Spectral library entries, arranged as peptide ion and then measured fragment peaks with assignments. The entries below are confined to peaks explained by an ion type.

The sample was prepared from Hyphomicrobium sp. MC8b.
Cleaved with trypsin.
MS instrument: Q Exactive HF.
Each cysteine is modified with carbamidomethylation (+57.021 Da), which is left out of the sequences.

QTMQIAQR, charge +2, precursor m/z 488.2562
746.400 / 22 = y_6
615.355 / 21 = y_5
598.329 / 18 = y_5-17
479.251 / 8 = prec-18^2+
374.214 / 40 = y_3
357.187 / 10 = y_3-17
303.179 / 9 = y_2
286.151 / 12 = y_2-17
260.107 / 16 = internal MQ
212.102 / 18 = b_2-18
200.103 / 8 = internal AQ
175.119 / 100 = y_1
158.092 / 17 = y_1-17
112.087 / 14 = imm R-17
104.053 / 55 = imm M
101.071 / 33 = a_1
86.097 / 48 = imm L/I
84.045 / 24 = imm Q-17
Match confidence: confident, 99%